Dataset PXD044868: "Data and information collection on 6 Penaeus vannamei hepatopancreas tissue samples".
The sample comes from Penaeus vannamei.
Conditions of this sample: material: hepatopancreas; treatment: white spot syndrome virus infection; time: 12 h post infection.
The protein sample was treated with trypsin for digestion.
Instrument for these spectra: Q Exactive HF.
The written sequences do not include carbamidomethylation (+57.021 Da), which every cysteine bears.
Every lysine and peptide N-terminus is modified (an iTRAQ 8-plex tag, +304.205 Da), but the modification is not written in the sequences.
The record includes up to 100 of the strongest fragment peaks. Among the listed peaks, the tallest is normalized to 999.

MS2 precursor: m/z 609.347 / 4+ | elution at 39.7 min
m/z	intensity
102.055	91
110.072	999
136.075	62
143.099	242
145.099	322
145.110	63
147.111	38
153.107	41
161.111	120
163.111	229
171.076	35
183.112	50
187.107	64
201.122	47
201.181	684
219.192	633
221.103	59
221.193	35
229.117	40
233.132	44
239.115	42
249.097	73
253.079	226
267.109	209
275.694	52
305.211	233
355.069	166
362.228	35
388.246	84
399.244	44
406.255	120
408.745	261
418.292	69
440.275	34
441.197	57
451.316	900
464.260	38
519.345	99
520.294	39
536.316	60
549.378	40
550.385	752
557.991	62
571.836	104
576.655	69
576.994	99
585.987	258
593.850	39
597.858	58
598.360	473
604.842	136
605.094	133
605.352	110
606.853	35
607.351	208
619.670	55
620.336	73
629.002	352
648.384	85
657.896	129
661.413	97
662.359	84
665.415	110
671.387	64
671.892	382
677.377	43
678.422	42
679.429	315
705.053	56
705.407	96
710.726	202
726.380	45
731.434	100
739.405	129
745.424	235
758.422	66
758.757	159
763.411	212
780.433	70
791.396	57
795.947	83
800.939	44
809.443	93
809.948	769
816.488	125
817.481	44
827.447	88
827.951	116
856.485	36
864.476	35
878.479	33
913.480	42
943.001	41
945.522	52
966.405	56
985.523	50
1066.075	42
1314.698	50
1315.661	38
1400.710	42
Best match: TLEDKFFEHEVK 0.99
Modified residues: only the fixed ones
Matched intensity: 55%
Bonds covered: 11 of 11
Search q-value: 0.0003
Protein: V-type proton ATPase subunit (C7M84_012150, A0A423SZG5)
Protein positions: 286-297
Species: Penaeus vannamei
Measured neutral mass: 2433.359 Da
Peak identities:
102.055: immonium E
110.072: immonium H
201.122: int EV-CO
229.117: int EV
239.115: int EH-CO
249.097: int EH-H2O
267.109: int EH
275.694: y2++
305.211: whole tag
406.255: b1+
408.745: y4++
451.316: y1+
464.260: y5-H2O++
519.345: b2+
550.385: y2+
557.991: y8+++
585.987: b9+++
598.360: b5++
604.842: precursor-H2O++++
605.094: precursor-NH3++++
620.336: y7++
629.002: b10+++
648.384: b3+
661.413: y3-H2O+
671.892: b6++
677.377: int EDK
679.429: y3+
745.424: b7++
763.411: b4+
800.939: b8-H2O++
809.948: b8++
816.488: y4+
856.485: int KFFE
878.479: b9++
943.001: b10++
945.522: y5+